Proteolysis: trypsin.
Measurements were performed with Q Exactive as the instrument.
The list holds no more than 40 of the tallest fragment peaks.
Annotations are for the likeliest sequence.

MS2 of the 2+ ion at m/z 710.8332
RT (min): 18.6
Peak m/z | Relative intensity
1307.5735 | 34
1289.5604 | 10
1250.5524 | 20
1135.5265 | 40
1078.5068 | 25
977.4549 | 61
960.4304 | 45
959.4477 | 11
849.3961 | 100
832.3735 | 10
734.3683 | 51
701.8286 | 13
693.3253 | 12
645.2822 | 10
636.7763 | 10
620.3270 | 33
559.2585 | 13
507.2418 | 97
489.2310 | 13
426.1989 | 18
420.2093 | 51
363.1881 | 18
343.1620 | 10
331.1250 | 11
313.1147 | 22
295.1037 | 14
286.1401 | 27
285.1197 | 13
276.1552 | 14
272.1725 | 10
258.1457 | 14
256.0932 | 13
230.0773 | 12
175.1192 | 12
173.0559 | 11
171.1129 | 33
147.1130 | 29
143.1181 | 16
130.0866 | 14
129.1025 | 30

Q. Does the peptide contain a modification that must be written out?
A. No modification to report.

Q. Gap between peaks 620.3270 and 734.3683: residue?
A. For a gap of 114.0413, the match is asparagine (N), with residue mass 114.0429.

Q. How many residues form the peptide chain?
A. A total of 14 residues.

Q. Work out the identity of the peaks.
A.
| m/z | ion |
|---|---|
| 147.1130 | y1 |
| 276.1552 | y2 |
| 363.1881 | y3 |
| 420.2093 | y4 |
| 507.2418 | y5 |
| 620.3270 | y6 |
| 734.3683 | y7 |
| 849.3961 | y8 |
| 977.4549 | y9 |
| 489.2310 | y9^2+ |
| 1078.5068 | y10 |
| 1135.5265 | y11 |
| 1250.5524 | y12 |
| 1307.5735 | y13 |
| 171.1129 | b2 |
| 286.1401 | b3 |
| 343.1620 | b4 |
| 129.1025 | y1-H2O |
| 130.0866 | y1-NH3 |
| 832.3735 | y8-NH3 |
| 959.4477 | y9-H2O |
| 960.4304 | y9-NH3 |
| 559.2585 | y11-H2O^2+ |
| 1289.5604 | y13-H2O |
| 645.2822 | y13-H2O^2+ |
| 426.1989 | b5-H2O |
| 143.1181 | a2 |
| 258.1457 | a3 |
| 701.8286 | precursor-H2O^2+ |
| 173.0559 | int GD |
| 230.0773 | int DN |
| 331.1250 | int GDGT |

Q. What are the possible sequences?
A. LGDGTQDNLSGSEK
Match confidence: 0.99

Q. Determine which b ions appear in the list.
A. b2, b3 and b4.

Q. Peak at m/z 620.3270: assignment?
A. mz=620.3270; ion=y6; description=the last 6 residues (LSGSEK), charge 1+

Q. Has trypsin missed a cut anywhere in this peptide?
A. None were missed.

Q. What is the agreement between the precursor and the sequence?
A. Against the calculated m/z of 710.8312, the error is +2.9 ppm.